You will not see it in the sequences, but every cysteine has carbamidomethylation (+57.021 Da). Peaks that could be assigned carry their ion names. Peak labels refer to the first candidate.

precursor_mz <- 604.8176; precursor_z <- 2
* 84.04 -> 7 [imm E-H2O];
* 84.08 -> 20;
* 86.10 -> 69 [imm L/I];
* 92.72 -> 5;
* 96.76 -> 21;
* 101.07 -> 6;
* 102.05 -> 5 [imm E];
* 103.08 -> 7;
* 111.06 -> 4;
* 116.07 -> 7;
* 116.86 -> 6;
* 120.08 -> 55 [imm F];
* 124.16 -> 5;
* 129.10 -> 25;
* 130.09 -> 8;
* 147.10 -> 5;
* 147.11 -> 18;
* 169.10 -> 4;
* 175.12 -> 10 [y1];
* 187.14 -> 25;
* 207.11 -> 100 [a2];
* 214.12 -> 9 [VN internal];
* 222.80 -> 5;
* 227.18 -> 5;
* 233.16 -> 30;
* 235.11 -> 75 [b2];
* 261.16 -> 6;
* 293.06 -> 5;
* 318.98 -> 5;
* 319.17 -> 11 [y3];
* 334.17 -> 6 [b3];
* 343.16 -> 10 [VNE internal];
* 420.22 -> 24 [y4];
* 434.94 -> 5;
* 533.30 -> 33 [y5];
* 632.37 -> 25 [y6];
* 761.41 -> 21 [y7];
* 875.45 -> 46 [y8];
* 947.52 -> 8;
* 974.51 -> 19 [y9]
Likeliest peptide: SFVNEVLTGSR
Estimated confidence: very high
PTMs: none; Formula: C52H85N15O18; Calculated mass: 1207.6197 Da; Precursor mass error: +0.8 ppm; Cleavages seen: 8 of 10; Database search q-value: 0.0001; Source protein: Alanine--tRNA ligase (TRIADDRAFT_23916, B3RVT0); Residues: 514-524; Residues the ladder does not order: S1-F2, G9-S10

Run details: The biological material was derived from Trichoplax sp. H2. The digesting enzyme was trypsin. Fragmentation: HCD; instrument: Q Exactive.